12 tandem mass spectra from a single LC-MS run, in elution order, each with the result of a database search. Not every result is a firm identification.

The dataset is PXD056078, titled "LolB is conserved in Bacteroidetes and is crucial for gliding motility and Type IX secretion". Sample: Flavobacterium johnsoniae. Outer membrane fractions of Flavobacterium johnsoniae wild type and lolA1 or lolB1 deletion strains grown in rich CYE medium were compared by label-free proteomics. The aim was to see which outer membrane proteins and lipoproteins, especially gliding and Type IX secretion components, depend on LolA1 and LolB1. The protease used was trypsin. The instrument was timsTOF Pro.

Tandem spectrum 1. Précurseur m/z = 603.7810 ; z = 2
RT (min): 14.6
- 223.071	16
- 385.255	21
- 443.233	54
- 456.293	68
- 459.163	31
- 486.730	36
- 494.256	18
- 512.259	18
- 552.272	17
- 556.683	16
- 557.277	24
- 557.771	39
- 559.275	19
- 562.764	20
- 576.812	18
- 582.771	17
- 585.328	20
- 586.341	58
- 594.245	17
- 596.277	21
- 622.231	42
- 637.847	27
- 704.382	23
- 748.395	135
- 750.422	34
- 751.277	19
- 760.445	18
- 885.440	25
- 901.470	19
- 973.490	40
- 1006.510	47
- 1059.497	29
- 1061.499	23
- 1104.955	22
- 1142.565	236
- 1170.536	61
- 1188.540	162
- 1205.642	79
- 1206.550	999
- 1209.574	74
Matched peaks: 1206.550 -> parent; 748.395 -> y6; 456.293 -> y4; 443.233 -> y7^2; 622.231 -> b5; 459.163 -> b4; 385.255 -> y3; 585.328 -> y5; 751.277 -> b6
Best match: M[Oxidation]SSHYEAPIR
Reliability: very likely, 90%

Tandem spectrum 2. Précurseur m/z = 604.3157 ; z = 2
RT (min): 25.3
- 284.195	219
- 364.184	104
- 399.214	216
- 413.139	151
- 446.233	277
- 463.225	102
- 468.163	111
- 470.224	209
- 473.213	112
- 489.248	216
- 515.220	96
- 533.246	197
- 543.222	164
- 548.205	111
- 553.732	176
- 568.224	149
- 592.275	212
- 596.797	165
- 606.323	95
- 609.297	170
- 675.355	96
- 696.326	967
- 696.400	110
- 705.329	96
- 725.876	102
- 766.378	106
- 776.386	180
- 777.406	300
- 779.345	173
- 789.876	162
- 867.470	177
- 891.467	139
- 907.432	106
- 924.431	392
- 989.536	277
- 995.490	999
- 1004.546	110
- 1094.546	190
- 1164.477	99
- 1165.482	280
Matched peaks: 995.490 -> y9; 696.326 -> y6; 924.431 -> y8; 446.233 -> y4; 284.195 -> b3; 399.214 -> b4; 592.275 -> y5-NH3; 1094.546 -> y10; 609.297 -> y5; 364.184 -> int(ISY)
Best match: LVADISYNNAK
Reliability: near certain, 99%

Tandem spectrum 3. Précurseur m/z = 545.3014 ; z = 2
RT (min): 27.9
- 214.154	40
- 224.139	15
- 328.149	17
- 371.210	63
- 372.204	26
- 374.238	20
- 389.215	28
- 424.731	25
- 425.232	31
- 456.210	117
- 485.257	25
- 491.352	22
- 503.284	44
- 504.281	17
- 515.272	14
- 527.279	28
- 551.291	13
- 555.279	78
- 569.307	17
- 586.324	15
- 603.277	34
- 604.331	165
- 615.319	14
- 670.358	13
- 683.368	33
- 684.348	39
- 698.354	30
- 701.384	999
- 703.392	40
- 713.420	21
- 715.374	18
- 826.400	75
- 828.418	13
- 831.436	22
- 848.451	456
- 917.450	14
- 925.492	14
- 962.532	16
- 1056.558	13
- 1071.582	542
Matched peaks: 701.384 -> y6; 848.451 -> y7; 604.331 -> y5; 456.210 -> int(PTEQ); 555.279 -> int(PTEQV); 371.210 -> b3-H2O; 503.284 -> y4; 214.154 -> a2; 683.368 -> y6-H2O; 698.354 -> b6-H2O; 389.215 -> b3; 424.731 -> y7^2; 831.436 -> y7-NH3; 374.238 -> y3; 569.307 -> b5-H2O; 328.149 -> int(PTE); 586.324 -> y5-H2O; 224.139 -> b2-H2O
Best match: QIFPTEQVK
Reliability: near certain, 99%

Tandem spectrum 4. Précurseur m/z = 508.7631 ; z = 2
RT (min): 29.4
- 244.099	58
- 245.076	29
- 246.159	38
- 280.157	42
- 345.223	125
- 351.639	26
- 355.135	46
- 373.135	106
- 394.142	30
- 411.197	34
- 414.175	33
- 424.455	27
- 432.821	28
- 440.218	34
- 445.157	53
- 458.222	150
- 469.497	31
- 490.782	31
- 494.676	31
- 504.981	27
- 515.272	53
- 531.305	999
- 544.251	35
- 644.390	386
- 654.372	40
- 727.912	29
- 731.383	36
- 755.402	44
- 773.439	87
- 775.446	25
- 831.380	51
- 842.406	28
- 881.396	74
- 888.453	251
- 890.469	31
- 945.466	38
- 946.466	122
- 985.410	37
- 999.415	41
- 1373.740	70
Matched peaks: 531.305 -> y4; 644.390 -> y5; 888.453 -> y7; 345.223 -> y3; 373.135 -> b4; 773.439 -> y6; 246.159 -> y2; 945.466 -> y8; 245.076 -> int(DE); 842.406 -> b8
Best match: AGDEIWVAR
Reliability: near certain, 99%

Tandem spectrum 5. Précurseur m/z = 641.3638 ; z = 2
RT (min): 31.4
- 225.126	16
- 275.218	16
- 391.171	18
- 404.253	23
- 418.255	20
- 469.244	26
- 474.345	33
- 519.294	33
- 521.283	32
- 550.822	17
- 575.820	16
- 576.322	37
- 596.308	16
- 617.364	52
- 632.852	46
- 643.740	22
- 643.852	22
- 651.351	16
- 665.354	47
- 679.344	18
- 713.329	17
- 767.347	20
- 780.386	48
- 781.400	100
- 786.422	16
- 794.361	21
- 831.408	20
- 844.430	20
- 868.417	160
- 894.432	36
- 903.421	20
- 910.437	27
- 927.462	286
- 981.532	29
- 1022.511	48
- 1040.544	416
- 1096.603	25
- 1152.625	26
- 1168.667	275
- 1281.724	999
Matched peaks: 1281.724 -> parent; 1040.544 -> y8; 927.462 -> y7; 617.364 -> b5; 780.386 -> y6; 1022.511 -> y8-H2O; 665.354 -> y5; 632.852 -> parent-NH3^2; 910.437 -> y7-NH3; 404.253 -> y3; 575.820 -> y9-H2O^2
Best match: IKLFDFNEKK
Reliability: near certain, 99%

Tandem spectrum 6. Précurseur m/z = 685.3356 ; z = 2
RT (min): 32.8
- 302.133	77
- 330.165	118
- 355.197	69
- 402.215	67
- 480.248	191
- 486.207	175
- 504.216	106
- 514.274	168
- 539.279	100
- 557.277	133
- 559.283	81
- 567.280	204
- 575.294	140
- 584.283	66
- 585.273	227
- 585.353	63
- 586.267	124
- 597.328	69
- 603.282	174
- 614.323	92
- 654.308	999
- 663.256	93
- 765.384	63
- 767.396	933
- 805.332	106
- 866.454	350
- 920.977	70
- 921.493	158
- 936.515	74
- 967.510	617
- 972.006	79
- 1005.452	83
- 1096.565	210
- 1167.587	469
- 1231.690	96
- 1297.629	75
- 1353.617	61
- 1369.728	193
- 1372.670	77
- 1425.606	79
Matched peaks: 654.308 -> y6; 767.396 -> y7; 967.510 -> y9; 1167.587 -> y11; 866.454 -> y8; 585.273 -> b6-H2O; 1096.565 -> y10; 567.280 -> y5; 480.248 -> y4; 486.207 -> b5-H2O; 603.282 -> b6; 575.294 -> y11-H2O^2; 330.165 -> int(ETV); 504.216 -> b5; 302.133 -> int(AET)
Best match: AMAETVISSGEFK
Reliability: near certain, 99%

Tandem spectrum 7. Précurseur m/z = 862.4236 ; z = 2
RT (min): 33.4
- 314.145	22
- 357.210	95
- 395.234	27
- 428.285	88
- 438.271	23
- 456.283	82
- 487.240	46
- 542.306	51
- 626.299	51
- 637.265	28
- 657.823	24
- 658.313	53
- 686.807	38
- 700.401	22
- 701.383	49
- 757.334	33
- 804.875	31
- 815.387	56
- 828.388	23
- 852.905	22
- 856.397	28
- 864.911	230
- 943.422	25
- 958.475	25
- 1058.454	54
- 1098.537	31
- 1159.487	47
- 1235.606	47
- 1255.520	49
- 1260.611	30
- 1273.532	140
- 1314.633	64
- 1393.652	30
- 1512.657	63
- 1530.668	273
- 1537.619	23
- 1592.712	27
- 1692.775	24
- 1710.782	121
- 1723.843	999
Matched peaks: 1723.843 -> parent; 626.299 -> b6; 1235.606 -> y11; 1098.537 -> y10; 700.401 -> y6
Best match: GFGNIHPGEDPDLSIR
Reliability: toss-up, 60%

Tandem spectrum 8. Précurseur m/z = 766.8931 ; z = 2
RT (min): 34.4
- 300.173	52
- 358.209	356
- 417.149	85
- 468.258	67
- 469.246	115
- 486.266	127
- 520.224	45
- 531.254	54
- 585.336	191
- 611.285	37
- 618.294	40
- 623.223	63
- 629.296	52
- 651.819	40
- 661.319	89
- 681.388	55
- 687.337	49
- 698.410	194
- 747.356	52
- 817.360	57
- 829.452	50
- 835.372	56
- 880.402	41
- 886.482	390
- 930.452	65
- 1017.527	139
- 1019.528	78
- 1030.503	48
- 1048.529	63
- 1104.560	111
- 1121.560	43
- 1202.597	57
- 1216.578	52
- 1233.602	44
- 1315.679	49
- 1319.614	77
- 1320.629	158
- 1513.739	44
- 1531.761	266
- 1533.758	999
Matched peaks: 886.482 -> y8; 358.209 -> y3; 698.410 -> y6; 585.336 -> y5; 1320.629 -> y12; 1017.527 -> y9; 486.266 -> y4; 469.246 -> y4-NH3; 1104.560 -> y10; 468.258 -> y4-H2O; 930.452 -> b9-H2O; 817.360 -> b8-H2O; 835.372 -> b8; 681.388 -> y6-NH3; 629.296 -> b6-H2O; 1216.578 -> y11-NH3; 829.452 -> y7; 1233.602 -> y11; 651.819 -> y12-H2O^2
Best match: LVSESMGMIVQPNK
Reliability: near certain, 99%

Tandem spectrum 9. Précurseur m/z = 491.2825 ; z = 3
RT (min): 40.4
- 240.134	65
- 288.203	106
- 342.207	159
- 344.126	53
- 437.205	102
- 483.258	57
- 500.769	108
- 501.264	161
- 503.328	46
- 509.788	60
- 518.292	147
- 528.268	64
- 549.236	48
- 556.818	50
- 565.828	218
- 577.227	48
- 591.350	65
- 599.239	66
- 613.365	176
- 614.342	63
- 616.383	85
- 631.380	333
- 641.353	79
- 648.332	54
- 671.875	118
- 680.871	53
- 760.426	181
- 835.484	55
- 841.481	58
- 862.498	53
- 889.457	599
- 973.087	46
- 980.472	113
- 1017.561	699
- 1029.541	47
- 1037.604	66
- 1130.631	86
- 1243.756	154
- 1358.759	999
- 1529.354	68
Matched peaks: 1358.759 -> y11; 1017.561 -> y8; 889.457 -> y7; 631.380 -> y5; 565.828 -> y9^2; 760.426 -> y6; 613.365 -> y5-H2O; 501.264 -> y4-NH3; 342.207 -> b3; 518.292 -> y4; 500.769 -> y8-NH3^2; 288.203 -> y2; 1130.631 -> y9; 1037.604 -> b9-H2O; 614.342 -> y5-NH3; 841.481 -> b7; 556.818 -> y9-H2O^2
Best match: IDLIKEELTEIR
Reliability: near certain, 99%

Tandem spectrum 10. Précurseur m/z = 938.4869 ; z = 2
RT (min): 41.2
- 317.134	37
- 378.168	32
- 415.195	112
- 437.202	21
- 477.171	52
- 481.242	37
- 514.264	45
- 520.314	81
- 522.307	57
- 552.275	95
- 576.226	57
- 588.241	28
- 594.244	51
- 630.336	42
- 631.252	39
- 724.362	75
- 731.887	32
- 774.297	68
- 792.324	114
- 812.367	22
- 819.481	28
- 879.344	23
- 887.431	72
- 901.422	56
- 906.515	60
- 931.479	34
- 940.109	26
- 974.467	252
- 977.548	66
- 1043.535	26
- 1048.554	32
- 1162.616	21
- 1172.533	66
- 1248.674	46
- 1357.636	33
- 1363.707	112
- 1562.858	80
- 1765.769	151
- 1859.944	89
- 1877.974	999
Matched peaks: 415.195 -> b3; 520.314 -> y4; 1248.674 -> y12; 514.264 -> b4; 812.367 -> b8-NH3
Best match: WEVVGGSNAASGIQPYLK
Reliability: toss-up, 60%

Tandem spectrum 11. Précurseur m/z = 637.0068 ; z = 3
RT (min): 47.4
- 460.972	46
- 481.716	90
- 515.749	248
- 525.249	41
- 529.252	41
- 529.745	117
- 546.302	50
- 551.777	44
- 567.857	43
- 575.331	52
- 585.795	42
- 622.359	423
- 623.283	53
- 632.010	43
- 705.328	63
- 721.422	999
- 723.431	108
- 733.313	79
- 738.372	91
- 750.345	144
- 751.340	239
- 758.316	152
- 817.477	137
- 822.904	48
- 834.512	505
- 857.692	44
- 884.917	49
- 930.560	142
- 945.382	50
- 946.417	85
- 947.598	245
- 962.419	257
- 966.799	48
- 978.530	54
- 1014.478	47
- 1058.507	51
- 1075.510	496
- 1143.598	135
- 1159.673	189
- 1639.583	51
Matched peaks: 721.422 -> y6; 834.512 -> y7; 1075.510 -> b10; 622.359 -> y5; 962.419 -> b9; 947.598 -> y8; 1159.673 -> y10; 750.345 -> b7; 529.745 -> b10-NH3^2; 481.716 -> b9^2; 733.313 -> b7-NH3; 585.795 -> b11-H2O^2; 529.252 -> b10-H2O^2
Best match: GFTKSDNPDLLVNIFTK
Reliability: very likely, 90%

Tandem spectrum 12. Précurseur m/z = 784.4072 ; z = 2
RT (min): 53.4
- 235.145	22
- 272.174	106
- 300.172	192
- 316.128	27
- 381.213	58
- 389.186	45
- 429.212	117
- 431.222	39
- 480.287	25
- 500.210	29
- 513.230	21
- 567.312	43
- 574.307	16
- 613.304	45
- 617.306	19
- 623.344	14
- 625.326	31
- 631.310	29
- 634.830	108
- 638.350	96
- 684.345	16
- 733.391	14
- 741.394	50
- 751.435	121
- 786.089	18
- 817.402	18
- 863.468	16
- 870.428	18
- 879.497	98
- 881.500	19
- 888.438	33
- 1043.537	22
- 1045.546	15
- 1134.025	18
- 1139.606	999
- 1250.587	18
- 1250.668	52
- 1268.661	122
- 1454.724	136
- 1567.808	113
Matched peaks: 1139.606 -> y10; 300.172 -> b2; 1454.724 -> y12; 1268.661 -> y11; 751.435 -> y7; 429.212 -> b3; 1567.808 -> parent; 634.830 -> y11^2; 272.174 -> a2; 879.497 -> y8; 638.350 -> y6; 381.213 -> y3; 567.312 -> y5; 316.128 -> int(WE); 480.287 -> y4; 817.402 -> b6
Best match: IWEPYQLASVFSK
Reliability: near certain, 99%